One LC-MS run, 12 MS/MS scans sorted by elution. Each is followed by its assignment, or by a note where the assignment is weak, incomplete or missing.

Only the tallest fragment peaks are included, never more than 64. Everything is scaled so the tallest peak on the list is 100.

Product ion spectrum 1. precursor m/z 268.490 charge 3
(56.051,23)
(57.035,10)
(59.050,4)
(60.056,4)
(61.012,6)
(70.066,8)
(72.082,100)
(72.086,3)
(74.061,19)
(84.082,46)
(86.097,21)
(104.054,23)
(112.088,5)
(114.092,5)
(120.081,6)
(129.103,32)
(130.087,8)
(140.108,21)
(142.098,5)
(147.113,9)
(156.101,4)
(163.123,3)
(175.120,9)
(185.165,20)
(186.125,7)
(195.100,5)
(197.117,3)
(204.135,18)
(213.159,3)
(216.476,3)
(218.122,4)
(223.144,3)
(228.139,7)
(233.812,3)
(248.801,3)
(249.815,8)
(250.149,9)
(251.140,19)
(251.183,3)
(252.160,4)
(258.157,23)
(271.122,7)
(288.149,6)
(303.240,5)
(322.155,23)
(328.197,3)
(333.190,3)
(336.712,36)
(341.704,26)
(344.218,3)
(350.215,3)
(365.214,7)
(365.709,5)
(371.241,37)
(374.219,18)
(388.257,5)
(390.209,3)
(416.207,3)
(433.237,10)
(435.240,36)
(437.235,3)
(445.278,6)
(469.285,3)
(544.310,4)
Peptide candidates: {"MRAGK[+56.0262]GK": "good, 90%"}
Chemical formula: C33H62N12O9S
Monoisotopic mass: 802.4483 Da
Share of listed intensity explained: 31%
Protein match: Large ribosomal subunit protein uL4 (RPL4, P36578)
Measured neutral mass: 802.448 Da
Labelled peaks:
| m/z | ion |
|---|---|
| 74.061 | y1++ |
| 84.082 | K-NH3 immonium |
| 104.054 | M immonium |
| 112.088 | R-NH3 immonium |
| 129.103 | y1-H2O |
| 130.087 | y1-NH3 |
| 147.113 | y1 |
| 186.125 | y2-H2O |
| 204.135 | y2 |
| 223.144 | y4++ |
| 250.149 | y5-NH3++ |
| 271.122 | b2-NH3 |
| 288.149 | b2 |
| 328.197 | y6-NH3++ |
| 336.712 | y6++ |
| 388.257 | y3 |
| 416.207 | b4 |
| 445.278 | y4 |

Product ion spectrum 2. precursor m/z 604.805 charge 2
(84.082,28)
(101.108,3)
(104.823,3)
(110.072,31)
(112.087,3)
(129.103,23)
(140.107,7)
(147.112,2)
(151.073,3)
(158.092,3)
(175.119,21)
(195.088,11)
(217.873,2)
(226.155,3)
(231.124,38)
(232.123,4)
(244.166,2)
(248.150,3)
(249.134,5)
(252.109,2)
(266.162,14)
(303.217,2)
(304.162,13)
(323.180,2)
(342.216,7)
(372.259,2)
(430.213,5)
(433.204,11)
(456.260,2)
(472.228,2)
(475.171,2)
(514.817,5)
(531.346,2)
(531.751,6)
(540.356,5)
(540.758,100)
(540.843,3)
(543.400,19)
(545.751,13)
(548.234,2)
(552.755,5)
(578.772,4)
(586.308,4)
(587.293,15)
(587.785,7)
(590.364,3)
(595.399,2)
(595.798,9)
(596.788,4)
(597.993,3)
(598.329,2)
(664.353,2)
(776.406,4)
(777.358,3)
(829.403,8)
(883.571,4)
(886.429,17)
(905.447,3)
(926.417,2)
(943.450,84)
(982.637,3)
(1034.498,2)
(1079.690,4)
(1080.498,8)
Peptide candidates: {"KHGGPK[+56.0262]DEER": "fair, 80%"}
Measured neutral mass: 1207.595 Da
Labelled peaks:
| m/z | ion |
|---|---|
| 84.082 | K-NH3 immonium |
| 101.108 | a1 |
| 110.072 | H immonium |
| 112.087 | R-NH3 immonium |
| 158.092 | y1-NH3 |
| 175.119 | y1 |
| 195.088 | int. HG |
| 248.150 | b2-H2O |
| 249.134 | b2-NH3 |
| 252.109 | int. HGG |
| 266.162 | b2 |
| 304.162 | y2 |
| 323.180 | b3 |
| 433.204 | y3 |
| 472.228 | y8++ |
| 531.751 | y9-H2O++ |
| 540.758 | y9++ |
| 548.234 | y4 |
| 595.798 | parent-H2O++ |
| 776.406 | b7 |
| 829.403 | y6 |
| 886.429 | y7 |
| 905.447 | b8 |
| 926.417 | y8-NH3 |
| 943.450 | y8 |
| 1034.498 | b9 |

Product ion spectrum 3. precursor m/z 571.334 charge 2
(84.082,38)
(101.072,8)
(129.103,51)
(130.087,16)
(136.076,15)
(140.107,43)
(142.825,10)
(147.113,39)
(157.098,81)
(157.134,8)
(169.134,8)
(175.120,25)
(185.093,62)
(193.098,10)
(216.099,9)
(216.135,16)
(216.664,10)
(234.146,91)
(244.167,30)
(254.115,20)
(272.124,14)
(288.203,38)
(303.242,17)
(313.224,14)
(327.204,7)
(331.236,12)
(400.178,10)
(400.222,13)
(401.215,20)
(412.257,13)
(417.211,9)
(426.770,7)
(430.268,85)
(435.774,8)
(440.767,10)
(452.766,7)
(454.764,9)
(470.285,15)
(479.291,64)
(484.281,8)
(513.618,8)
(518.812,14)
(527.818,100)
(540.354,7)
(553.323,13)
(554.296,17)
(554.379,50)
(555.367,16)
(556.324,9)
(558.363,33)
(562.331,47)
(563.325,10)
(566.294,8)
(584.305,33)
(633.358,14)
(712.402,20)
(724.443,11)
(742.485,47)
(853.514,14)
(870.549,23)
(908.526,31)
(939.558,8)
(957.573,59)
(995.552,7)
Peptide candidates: {"SPSQK[+56.0262]KPVSK": "good, 90%"}
Chemical formula: C50H88N14O16
Monoisotopic mass: 1140.6503 Da
Share of listed intensity explained: 72%
Protein match: Core histone macro-H2A.1 (MACROH2A1, O75367)
Measured neutral mass: 1140.653 Da
Labelled peaks:
| m/z | ion |
|---|---|
| 84.082 | K-NH3 immonium |
| 101.072 | Q immonium |
| 129.103 | y1-H2O |
| 130.087 | y1-NH3 |
| 147.113 | y1 |
| 157.098 | a2 |
| 185.093 | b2 |
| 216.099 | int. SQ |
| 216.135 | y2-H2O |
| 234.146 | y2 |
| 254.115 | b3-H2O |
| 272.124 | b3 |
| 313.224 | int. K[+56.0262]K |
| 400.222 | int. SQK[+56.0262] |
| 412.257 | y4-H2O |
| 426.770 | y7-H2O++ |
| 430.268 | y4 |
| 435.774 | y7++ |
| 454.764 | b8++ |
| 470.285 | y8-H2O++ |
| 479.291 | y8++ |
| 518.812 | y9-H2O++ |
| 527.818 | y9++ |
| 540.354 | y5-H2O |
| 558.363 | y5 |
| 562.331 | parent-H2O++ |
| 566.294 | b5-H2O |
| 584.305 | b5 |
| 712.402 | b6 |
| 742.485 | y6 |
| 853.514 | y7-NH3 |
| 870.549 | y7 |
| 908.526 | b8 |
| 939.558 | y8-H2O |
| 957.573 | y8 |
| 995.552 | b9 |

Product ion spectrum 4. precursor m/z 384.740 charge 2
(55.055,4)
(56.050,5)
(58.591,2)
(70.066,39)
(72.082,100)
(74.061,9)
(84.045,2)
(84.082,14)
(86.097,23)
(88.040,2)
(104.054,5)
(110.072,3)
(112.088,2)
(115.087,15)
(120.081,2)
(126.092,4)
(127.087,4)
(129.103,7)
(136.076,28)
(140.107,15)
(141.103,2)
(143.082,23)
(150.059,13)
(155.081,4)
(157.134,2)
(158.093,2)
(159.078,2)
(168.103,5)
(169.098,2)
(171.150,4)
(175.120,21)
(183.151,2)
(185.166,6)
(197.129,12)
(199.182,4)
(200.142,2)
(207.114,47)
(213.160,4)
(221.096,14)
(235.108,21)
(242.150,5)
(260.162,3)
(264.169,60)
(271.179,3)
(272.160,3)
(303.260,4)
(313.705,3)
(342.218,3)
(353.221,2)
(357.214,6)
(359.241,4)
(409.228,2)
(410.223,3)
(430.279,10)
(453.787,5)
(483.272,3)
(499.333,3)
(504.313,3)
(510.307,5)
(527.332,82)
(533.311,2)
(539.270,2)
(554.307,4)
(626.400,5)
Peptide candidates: {"AAVPAK[+56.0262]R": "good, 90%"}
Chemical formula: C34H61N11O9
Monoisotopic mass: 767.4654 Da
Share of listed intensity explained: 56%
Protein match: Nucleolar and coiled-body phosphoprotein 1 (NOLC1, Q14978)
Measured neutral mass: 767.465 Da
Labelled peaks:
| m/z | ion |
|---|---|
| 70.066 | P immonium |
| 72.082 | V immonium |
| 112.088 | R-NH3 immonium |
| 115.087 | a2 |
| 141.103 | int. PA-CO |
| 143.082 | b2 |
| 158.093 | y1-NH3 |
| 169.098 | int. PA |
| 175.120 | y1 |
| 197.129 | int. VP |
| 242.150 | b3 |
| 264.169 | y4++ |
| 313.705 | y5++ |
| 342.218 | y2-NH3 |
| 353.221 | int. PAK[+56.0262] |
| 359.241 | y2 |
| 430.279 | y3 |
| 510.307 | y4-NH3 |
| 527.332 | y4 |
| 626.400 | y5 |

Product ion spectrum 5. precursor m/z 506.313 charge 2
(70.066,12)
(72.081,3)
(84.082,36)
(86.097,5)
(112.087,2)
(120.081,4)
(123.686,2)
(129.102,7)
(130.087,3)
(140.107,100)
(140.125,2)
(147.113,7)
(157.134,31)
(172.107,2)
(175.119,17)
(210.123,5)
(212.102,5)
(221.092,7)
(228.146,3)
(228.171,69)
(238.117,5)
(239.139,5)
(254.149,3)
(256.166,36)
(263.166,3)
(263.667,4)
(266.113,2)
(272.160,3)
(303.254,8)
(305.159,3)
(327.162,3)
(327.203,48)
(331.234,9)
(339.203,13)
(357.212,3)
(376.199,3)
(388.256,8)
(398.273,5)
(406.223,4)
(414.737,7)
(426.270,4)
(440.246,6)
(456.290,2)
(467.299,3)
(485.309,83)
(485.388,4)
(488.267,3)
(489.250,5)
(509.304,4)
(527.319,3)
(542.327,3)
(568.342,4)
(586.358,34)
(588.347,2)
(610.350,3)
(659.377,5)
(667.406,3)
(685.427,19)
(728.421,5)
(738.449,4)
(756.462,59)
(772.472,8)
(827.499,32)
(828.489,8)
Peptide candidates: {"K[+56.0262]AAVTPGK[+56.0262]K": "good, 90%"}
Chemical formula: C46H82N12O13
Monoisotopic mass: 1010.6124 Da
Share of listed intensity explained: 67%
Protein match: Nucleolin (NCL, P19338)
Measured neutral mass: 1010.611 Da
Labelled peaks:
| m/z | ion |
|---|---|
| 70.066 | P immonium |
| 72.081 | V immonium |
| 84.082 | K-NH3 immonium |
| 129.102 | y1-H2O |
| 130.087 | y1-NH3 |
| 147.113 | y1 |
| 157.134 | a1 |
| 228.171 | a2 |
| 239.139 | b2-NH3 |
| 254.149 | int. AVT-H2O |
| 256.166 | b2 |
| 272.160 | int. AVT |
| 327.203 | b3 |
| 331.234 | y2 |
| 339.203 | int. PGK[+56.0262] |
| 388.256 | y3 |
| 426.270 | b4 |
| 467.299 | y4-H2O |
| 485.309 | y4 |
| 509.304 | b5-H2O |
| 527.319 | b5 |
| 568.342 | y5-H2O |
| 586.358 | y5 |
| 685.427 | y6 |
| 738.449 | y7-H2O |
| 756.462 | y7 |
| 827.499 | y8 |

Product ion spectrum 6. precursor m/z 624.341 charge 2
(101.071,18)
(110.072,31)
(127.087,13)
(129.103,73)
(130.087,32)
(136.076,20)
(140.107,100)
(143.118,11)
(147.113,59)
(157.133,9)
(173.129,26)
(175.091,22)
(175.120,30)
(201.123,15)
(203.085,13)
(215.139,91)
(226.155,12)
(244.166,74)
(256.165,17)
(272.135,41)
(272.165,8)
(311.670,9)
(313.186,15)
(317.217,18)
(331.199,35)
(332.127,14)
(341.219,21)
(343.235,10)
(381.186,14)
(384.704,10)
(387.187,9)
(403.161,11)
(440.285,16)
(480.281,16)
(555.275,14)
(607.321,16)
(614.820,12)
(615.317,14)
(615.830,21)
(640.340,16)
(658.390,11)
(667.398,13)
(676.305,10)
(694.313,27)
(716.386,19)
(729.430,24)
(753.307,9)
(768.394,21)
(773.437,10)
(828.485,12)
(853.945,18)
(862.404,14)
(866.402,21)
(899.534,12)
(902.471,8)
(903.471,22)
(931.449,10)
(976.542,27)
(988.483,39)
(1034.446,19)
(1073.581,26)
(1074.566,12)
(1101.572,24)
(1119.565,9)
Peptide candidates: {"RDPSK[+56.0262]QYGLK": "good, 90%"}
Chemical formula: C55H90N16O17
Monoisotopic mass: 1246.6670 Da
Share of listed intensity explained: 33%
Protein match: Proliferation-associated protein 2G4 (PA2G4, Q9UQ80)
Measured neutral mass: 1246.667 Da
Labelled peaks:
| m/z | ion |
|---|---|
| 101.071 | Q immonium |
| 129.103 | y1-H2O |
| 130.087 | y1-NH3 |
| 136.076 | Y immonium |
| 147.113 | y1 |
| 272.135 | b2 |
| 311.670 | b5-H2O++ |
| 317.217 | y3 |
| 384.704 | b6++ |
| 480.281 | y4 |
| 615.830 | parent-NH3++ |
| 640.340 | b5 |
| 768.394 | b6 |
| 903.471 | a7 |
| 931.449 | b7 |
| 976.542 | y8 |
| 988.483 | b8 |
| 1101.572 | b9 |

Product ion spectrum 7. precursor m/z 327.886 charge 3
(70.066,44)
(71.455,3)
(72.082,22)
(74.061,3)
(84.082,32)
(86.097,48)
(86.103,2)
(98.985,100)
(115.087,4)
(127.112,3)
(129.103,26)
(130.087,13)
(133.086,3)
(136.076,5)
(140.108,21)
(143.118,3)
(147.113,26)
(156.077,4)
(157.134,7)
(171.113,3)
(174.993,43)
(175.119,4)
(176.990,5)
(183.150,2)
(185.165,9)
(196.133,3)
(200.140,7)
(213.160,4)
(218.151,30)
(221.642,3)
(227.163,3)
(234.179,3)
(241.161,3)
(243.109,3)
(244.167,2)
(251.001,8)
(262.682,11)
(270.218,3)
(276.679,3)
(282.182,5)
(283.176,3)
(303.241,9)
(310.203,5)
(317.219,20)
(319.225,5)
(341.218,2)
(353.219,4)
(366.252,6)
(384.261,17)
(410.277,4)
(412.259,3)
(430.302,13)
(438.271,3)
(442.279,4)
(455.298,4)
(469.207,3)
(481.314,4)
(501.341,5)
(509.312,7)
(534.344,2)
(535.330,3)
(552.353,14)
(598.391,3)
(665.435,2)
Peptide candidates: {"AKK[+56.0262]PALVAK": "good, 85%"}
Chemical formula: C46H84N12O11
Monoisotopic mass: 980.6383 Da
Share of listed intensity explained: 56%
Measured neutral mass: 980.636 Da
Labelled peaks:
| m/z | ion |
|---|---|
| 70.066 | P immonium |
| 72.082 | V immonium |
| 74.061 | y1++ |
| 84.082 | K-NH3 immonium |
| 86.097 | L/I immonium |
| 129.103 | y1-H2O |
| 130.087 | y1-NH3 |
| 143.118 | int. VA-CO |
| 147.113 | y1 |
| 171.113 | int. VA |
| 185.165 | int. LV-CO |
| 200.140 | b2 |
| 213.160 | int. LV |
| 218.151 | y2 |
| 241.161 | b4++ |
| 276.679 | b5++ |
| 282.182 | int. K[+56.0262]P |
| 317.219 | y3 |
| 353.219 | int. K[+56.0262]PA |
| 366.252 | b3-H2O |
| 384.261 | b3 |
| 410.277 | int. KK[+56.0262]P |
| 430.302 | y4 |
| 481.314 | b4 |
| 501.341 | y5 |
| 534.344 | b5-H2O |
| 535.330 | b5-NH3 |
| 552.353 | b5 |
| 598.391 | y6 |
| 665.435 | b6 |

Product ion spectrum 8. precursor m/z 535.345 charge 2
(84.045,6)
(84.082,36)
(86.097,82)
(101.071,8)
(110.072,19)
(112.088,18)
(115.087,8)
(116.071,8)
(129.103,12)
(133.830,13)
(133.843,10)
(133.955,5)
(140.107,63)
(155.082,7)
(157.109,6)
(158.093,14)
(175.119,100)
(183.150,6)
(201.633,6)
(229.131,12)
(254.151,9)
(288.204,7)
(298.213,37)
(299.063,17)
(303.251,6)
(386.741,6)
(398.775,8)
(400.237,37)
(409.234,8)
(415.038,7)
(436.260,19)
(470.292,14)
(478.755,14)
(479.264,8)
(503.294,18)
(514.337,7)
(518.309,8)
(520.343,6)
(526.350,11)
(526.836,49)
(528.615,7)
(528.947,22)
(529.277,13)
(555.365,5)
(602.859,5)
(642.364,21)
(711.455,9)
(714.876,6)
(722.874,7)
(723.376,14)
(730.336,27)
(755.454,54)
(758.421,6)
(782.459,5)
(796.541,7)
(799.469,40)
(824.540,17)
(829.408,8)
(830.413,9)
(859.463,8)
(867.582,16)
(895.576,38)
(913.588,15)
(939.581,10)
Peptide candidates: {"LK[+56.0262]IRGSLAR": "good, 90%"}
Chemical formula: C47H88N16O12
Monoisotopic mass: 1068.6768 Da
Share of listed intensity explained: 48%
Protein match: Small ribosomal subunit protein eS25 (RPS25, P62851)
Measured neutral mass: 1068.675 Da
Labelled peaks:
| m/z | ion |
|---|---|
| 86.097 | L/I immonium |
| 112.088 | R-NH3 immonium |
| 157.109 | y1-H2O |
| 158.093 | y1-NH3 |
| 175.119 | y1 |
| 229.131 | y2-NH3 |
| 298.213 | b2 |
| 386.741 | y7++ |
| 470.292 | y8-NH3++ |
| 503.294 | y5 |
| 526.836 | parent-NH3++ |
| 642.364 | y6-NH3 |
| 711.455 | b6 |
| 755.454 | y7-NH3 |
| 796.541 | a7 |
| 824.540 | b7 |
| 867.582 | a8 |
| 895.576 | b8 |
| 939.581 | y8-NH3 |

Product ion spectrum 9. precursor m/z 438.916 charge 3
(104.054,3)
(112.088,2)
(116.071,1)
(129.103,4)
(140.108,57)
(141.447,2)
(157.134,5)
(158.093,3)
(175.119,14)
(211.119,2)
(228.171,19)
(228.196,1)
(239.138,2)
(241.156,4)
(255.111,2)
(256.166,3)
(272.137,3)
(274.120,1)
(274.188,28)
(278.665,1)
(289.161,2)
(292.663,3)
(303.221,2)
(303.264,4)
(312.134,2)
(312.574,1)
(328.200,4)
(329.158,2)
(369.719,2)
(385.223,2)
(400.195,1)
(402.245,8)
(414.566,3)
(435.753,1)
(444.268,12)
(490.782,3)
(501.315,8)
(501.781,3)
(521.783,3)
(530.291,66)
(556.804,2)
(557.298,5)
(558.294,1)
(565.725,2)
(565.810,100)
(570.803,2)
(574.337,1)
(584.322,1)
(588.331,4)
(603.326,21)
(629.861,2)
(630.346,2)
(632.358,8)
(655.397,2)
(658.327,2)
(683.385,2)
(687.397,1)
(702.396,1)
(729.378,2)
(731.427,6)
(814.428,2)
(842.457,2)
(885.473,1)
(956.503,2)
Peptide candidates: {"K[+56.0262]AGDRVMVLNR": "fair, 80%", "[+56.0262]-KAGDRVMVLNR": "speculative, 10%"}
Localization is not certain.
Protein match: Synaptic vesicle membrane protein VAT-1 homolog (VAT1, Q99536)
Measured neutral mass: 1313.726 Da
Labelled peaks (top candidate):
| m/z | ion |
|---|---|
| 104.054 | M immonium |
| 112.088 | R-NH3 immonium |
| 157.134 | a1 |
| 158.093 | y1-NH3 |
| 175.119 | y1 |
| 228.171 | a2 |
| 239.138 | b2-NH3 |
| 256.166 | b2 |
| 272.137 | y2-NH3 |
| 289.161 | y2 |
| 292.663 | b5++ |
| 329.158 | int. GDR |
| 385.223 | y3-NH3 |
| 400.195 | int. AGDR |
| 402.245 | y3 |
| 435.753 | y7-NH3++ |
| 444.268 | y7++ |
| 501.315 | y4 |
| 501.781 | y8++ |
| 521.783 | y9-NH3++ |
| 530.291 | y9++ |
| 556.804 | y10-H2O++ |
| 557.298 | y10-NH3++ |
| 565.810 | y10++ |
| 584.322 | b5 |
| 632.358 | y5 |
| 683.385 | b6 |
| 731.427 | y6 |
| 814.428 | b7 |

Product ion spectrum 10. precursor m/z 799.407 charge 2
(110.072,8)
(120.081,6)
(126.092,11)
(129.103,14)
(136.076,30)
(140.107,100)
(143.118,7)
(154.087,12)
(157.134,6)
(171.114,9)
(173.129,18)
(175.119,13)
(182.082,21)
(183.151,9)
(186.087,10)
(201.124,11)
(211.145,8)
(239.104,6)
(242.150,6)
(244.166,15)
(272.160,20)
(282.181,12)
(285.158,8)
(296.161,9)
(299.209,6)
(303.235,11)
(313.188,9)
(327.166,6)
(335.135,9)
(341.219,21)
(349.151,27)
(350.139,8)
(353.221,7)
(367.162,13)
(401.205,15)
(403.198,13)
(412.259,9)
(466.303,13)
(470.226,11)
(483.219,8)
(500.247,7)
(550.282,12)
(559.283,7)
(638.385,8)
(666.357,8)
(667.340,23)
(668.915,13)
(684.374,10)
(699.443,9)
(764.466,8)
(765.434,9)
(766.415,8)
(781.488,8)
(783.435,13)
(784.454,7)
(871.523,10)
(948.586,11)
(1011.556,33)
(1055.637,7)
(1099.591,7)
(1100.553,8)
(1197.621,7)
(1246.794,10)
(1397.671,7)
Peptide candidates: {"QGSVQK[+56.0262]VYNGLQGY picked at isotope +1": "good, 90%"}
Chemical formula: C71H109N19O23
Monoisotopic mass: 1595.7944 Da
Share of listed intensity explained: 32%
Protein match: DnaJ homolog subfamily B member 11 (DNAJB11, Q9UBS4)
Measured neutral mass: 1596.799 Da (M+1 peak)
Labelled peaks:
| m/z | ion |
|---|---|
| 136.076 | Y immonium |
| 182.082 | y1 |
| 186.087 | b2 |
| 239.104 | y2 |
| 285.158 | int. NGL |
| 335.135 | int. YNG |
| 349.151 | y3-H2O |
| 350.139 | y3-NH3 |
| 367.162 | y3 |
| 412.259 | int. VQK[+56.0262] |
| 483.219 | b5-NH3 |
| 500.247 | b5 |
| 550.282 | b10-H2O++ |
| 559.283 | b10++ |
| 666.357 | b6-H2O |
| 667.340 | b6-NH3 |
| 684.374 | b6 |
| 765.434 | b7-H2O |
| 766.415 | b7-NH3 |
| 783.435 | b7 |
| 1100.553 | b10-NH3 |

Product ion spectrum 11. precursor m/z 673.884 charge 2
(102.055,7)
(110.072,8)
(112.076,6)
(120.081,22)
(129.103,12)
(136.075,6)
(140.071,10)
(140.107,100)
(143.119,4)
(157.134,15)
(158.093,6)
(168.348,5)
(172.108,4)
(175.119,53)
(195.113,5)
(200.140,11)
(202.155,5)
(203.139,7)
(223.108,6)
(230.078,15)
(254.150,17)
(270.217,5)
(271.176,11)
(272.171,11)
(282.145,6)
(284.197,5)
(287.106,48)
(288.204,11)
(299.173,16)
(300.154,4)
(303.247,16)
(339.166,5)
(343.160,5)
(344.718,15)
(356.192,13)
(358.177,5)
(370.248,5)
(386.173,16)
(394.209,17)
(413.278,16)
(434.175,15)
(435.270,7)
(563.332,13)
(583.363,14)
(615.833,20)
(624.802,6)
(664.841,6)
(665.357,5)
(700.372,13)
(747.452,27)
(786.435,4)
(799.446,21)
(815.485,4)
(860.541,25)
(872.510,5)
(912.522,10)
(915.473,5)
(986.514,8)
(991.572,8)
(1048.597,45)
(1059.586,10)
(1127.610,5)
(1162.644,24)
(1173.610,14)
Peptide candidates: {"K[+56.0262]NGMIK[+56.0262]QFLR": "fair, 70%", "[+56.0262]-KNGMIK[+56.0262]QFLR": "speculative, 20%"}
Localization is not certain.
Protein match: Cytosolic Fe-S cluster assembly factor NUBP1 (NUBP1, P53384)
Measured neutral mass: 1345.753 Da
Labelled peaks (top candidate):
| m/z | ion |
|---|---|
| 120.081 | F immonium |
| 157.134 | a1 |
| 158.093 | y1-NH3 |
| 175.119 | y1 |
| 271.176 | a2 |
| 282.145 | b2-NH3 |
| 288.204 | y2 |
| 299.173 | b2 |
| 339.166 | b3-NH3 |
| 356.192 | b3 |
| 435.270 | y3 |
| 563.332 | y4 |
| 747.452 | y5 |
| 860.541 | y6 |
| 991.572 | y7 |
| 1048.597 | y8 |
| 1059.586 | b8 |
| 1162.644 | y9 |

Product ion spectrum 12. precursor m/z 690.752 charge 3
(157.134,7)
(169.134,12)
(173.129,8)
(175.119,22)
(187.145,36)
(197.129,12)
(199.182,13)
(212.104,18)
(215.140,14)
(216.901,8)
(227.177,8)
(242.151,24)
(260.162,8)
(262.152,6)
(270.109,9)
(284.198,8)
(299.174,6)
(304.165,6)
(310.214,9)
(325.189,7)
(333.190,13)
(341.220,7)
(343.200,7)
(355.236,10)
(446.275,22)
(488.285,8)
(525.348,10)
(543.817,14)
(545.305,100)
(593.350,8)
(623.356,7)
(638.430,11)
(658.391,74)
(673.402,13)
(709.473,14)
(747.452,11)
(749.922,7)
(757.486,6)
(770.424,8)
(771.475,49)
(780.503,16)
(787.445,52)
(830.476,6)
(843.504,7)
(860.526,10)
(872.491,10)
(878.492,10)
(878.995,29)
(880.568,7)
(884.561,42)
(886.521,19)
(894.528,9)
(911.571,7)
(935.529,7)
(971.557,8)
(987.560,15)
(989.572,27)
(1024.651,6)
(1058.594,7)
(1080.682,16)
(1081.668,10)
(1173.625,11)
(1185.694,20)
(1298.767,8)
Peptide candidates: {"TLQYKLLEPVLLLGK[+56.0262]ER picked at isotope +1": "good, 90%"}
Chemical formula: C97H165N23O26
Monoisotopic mass: 2068.2296 Da
Share of listed intensity explained: 57%
Protein match: Small ribosomal subunit protein uS9 (RPS16, P62249)
Measured neutral mass: 2069.234 Da (M+1 peak)
Labelled peaks:
| m/z | ion |
|---|---|
| 175.119 | y1 |
| 187.145 | a2 |
| 197.129 | b2-H2O |
| 199.182 | int. LL-CO |
| 215.140 | b2 |
| 227.177 | int. LL |
| 242.151 | int. LQ |
| 284.198 | int. LLG |
| 304.165 | y2 |
| 310.214 | int. PVL |
| 325.189 | b3-H2O |
| 343.200 | b3 |
| 355.236 | int. LGK[+56.0262] |
| 488.285 | y3 |
| 543.817 | b9++ |
| 545.305 | y4 |
| 593.350 | b10++ |
| 658.391 | y5 |
| 771.475 | y6 |
| 843.504 | b7-NH3 |
| 860.526 | b7 |
| 884.561 | y7 |
| 971.557 | b8-H2O |
| 989.572 | b8 |
| 1080.682 | y9 |
| 1185.694 | b10 |
| 1298.767 | b11 |

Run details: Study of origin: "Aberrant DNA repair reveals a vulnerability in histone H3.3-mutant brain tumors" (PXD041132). Species: Homo sapiens. Sample details: strain: U2OS; material: cells (histone gel bands from total extract). Digestion enzyme: trypsin. MS2 spectra: HCD, acquired on Q Exactive HF.